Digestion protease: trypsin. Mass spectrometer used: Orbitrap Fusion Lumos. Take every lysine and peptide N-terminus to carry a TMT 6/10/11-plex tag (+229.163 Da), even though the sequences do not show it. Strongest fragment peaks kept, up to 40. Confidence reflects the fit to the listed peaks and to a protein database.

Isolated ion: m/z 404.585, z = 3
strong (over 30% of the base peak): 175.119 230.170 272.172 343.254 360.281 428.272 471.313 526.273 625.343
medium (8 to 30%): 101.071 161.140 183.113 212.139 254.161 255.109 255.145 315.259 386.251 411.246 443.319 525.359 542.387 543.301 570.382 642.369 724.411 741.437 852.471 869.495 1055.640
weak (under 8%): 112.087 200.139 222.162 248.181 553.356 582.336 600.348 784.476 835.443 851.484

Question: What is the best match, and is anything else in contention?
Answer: LQVVDRPR
Assignment confidence: 99%

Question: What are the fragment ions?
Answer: b2 = 471.313, b1 = 343.254, y2 = 272.172, y3 = 428.272, y4-NH3 = 526.273, cleaved tag = 230.170, y5-NH3 = 625.343, y1 = 175.119, b3 = 570.382, y2-NH3 = 255.145, y3-NH3 = 411.246, a1 = 315.259, y7 = 869.495, y6-NH3 = 724.411, a3 = 542.387, y2-H2O = 254.161, a2 = 443.319, y7-NH3 = 852.471, imm. Q = 101.071, y6 = 741.437, y5 = 642.369, y4 = 543.301, b5 = 784.476, b3-NH3 = 553.356, imm. R-NH3 = 112.087, y7-H2O = 851.484

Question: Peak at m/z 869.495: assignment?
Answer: The signal at m/z 869.495 corresponds to y7, namely the last 7 residues (QVVDRPR), charge 1+.

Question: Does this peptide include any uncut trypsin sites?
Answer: There are none.

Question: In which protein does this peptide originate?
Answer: Fatty acid synthase (A0A8C0RN63), residues 569 to 576 (other genes whose proteins hold it: 3).

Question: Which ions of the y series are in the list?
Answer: y1, y2, y3, y4, y5, y6 and y7.